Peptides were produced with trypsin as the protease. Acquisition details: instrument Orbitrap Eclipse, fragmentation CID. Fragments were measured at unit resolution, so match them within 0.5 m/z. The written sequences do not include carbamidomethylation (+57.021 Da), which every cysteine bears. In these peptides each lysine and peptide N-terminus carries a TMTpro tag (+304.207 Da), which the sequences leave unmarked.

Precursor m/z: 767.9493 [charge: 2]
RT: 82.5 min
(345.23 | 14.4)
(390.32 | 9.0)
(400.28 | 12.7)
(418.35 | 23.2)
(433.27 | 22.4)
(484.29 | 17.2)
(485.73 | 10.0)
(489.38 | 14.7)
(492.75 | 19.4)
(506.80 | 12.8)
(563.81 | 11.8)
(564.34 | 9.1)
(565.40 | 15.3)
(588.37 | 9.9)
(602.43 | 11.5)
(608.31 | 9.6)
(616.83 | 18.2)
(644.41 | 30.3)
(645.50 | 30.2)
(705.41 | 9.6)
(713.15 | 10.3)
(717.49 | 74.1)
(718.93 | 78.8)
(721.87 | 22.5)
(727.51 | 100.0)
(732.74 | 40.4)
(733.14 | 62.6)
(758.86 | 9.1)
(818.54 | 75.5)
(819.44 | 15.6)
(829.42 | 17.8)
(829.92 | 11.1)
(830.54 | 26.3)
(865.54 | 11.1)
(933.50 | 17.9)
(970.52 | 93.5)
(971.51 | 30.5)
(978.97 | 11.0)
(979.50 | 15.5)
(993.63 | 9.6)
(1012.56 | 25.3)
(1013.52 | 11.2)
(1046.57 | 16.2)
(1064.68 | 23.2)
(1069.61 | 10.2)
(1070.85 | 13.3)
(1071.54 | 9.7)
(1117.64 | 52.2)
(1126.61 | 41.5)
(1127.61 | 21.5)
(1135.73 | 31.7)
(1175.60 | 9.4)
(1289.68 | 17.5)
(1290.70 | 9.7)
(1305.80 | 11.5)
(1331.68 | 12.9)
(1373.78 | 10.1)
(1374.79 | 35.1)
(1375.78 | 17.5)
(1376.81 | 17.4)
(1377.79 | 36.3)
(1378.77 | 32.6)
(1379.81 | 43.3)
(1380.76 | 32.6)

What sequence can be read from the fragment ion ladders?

From precursor m/z 767.9493 and charge 2+, the neutral mass comes to 1533.884 Da.

We read the y series from the C-terminus, starting from water plus a proton (19.018):
y(n) 400.28: +381.26 = a gap, not read here
y(n) 705.41: +305.13 = a gap, not read here
y(n) 818.54: +113.13 = L/I
y(n) 933.50: +114.96 = D
y(n) 1046.57: +113.07 = L/I
y(n) 1117.64: +71.07 = A
The gap from the last y ion to the whole peptide (MH+) is 417.25, which corresponds to L/I with the terminal +304.21

The b-ion series, read from the N-terminus, with a start of 1.007 (one proton):
b1 418.35: +417.34 = L/I with the terminal +304.21
b2 489.38: +71.03 = A
b3 602.43: +113.05 = L/I
b4 717.49: +115.06 = D
b5 830.54: +113.05 = L/I
b6 993.63: +163.09 = Y
b7 1064.68: +71.05 = A
b8 1135.73: +71.05 = A
Last b ion to whole peptide (MH+, less water): 381.15 = a gap, not read here

The steps fix LALDLYAA[381.26], where a mass stands for residues that they leave open. Each L may be isoleucine.

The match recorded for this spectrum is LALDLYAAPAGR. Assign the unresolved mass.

381.26: PAGR, 381.212 by calculation
Calculated mass 1533.884 Da; observed 1533.884 Da.

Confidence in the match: almost certain
Ion assignments:
390.32 → a1
400.28 → y4
418.35 → b1
489.38 → b2
602.43 → b3
705.41 → y7
717.49 → b4
758.86 → parent-H2O^2+
818.54 → y8
819.44 → y8 isotope
830.54 → b5
933.50 → y9
993.63 → b6
1046.57 → y10
1064.68 → b7
1117.64 → y11
1135.73 → b8